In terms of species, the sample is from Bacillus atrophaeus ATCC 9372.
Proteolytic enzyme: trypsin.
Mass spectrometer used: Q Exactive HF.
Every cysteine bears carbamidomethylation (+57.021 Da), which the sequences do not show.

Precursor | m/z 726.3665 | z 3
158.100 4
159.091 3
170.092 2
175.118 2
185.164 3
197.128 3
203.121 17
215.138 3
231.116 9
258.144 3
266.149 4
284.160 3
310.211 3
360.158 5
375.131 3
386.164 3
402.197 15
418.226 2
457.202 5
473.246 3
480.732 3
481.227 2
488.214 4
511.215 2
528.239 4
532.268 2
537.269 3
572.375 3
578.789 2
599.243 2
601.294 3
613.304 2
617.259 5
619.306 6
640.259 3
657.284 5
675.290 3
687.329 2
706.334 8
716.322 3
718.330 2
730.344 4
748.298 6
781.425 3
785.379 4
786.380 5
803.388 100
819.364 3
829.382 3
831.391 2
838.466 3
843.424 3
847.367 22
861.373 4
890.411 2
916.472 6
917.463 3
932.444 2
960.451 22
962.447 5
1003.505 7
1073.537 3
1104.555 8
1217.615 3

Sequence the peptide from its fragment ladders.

Precursor m/z 726.3665 at 3+ works out to 2176.078 Da neutral mass.

y series, read from the C-terminus, starting from water plus a proton (19.018):
y(n) 418.226: +399.208 = a gap that this step does not resolve
y(n) 532.268: +114.042 = N
y(n) 619.306: +87.038 = S
y(n) 706.334: +87.028 = S
y(n) 803.388: +97.054 = P
y(n) 916.472: +113.084 = L/I
y(n) 1003.505: +87.033 = S
y(n) 1104.555: +101.050 = T
What is left from the last y ion to MH+: 1072.53 = a gap that this step does not resolve

b series, N-terminal end first, starting from the mass of a proton (1.007):
b2 231.116: +230.109 = perhaps E + T, or M + V (order unknown)
b3 360.158: +129.042 = E
b4 473.246: +113.088 = L/I
b6 748.298: +275.052 = perhaps C(+57.02) + D (order unknown)
b7 847.367: +99.069 = V
b8 960.451: +113.084 = L/I
b9 1073.537: +113.086 = L/I

Sequence with mass gaps: {230.109}EL{275.052}VLLTSLPSSN{399.208}. Read L as L or I.

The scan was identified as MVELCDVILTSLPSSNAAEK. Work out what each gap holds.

The gap of 230.109 is MV, calculated 230.109.
The gap of 275.052 is C(cam)D, calculated 275.058.
The gap of 399.208 is AAEK, calculated 399.212.
Whole peptide: calculated 2176.076 Da, measured 2176.078.

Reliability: confident
What each peak is: 803.39 y8, 960.45 b8, 847.37 b7, 203.12 a2, 402.20 y8²⁺, 231.12 b2, 706.33 y7, 1104.56 y11, 1003.51 y10, 748.30 b6, 916.47 y9, 619.31 y6, 360.16 b3, 457.20 int. PSSNA, 785.38 y8-H2O, 528.24 int. PSSNAA, 488.21 int. LCDV, 1073.54 b9, 258.14 y2-H2O, 197.13 int. LT-H2O, 473.25 b4, 375.13 int. CDV, 215.14 int. LT, 386.16 int. PSSN, 601.29 y6-H2O, 418.23 y4, 532.27 y5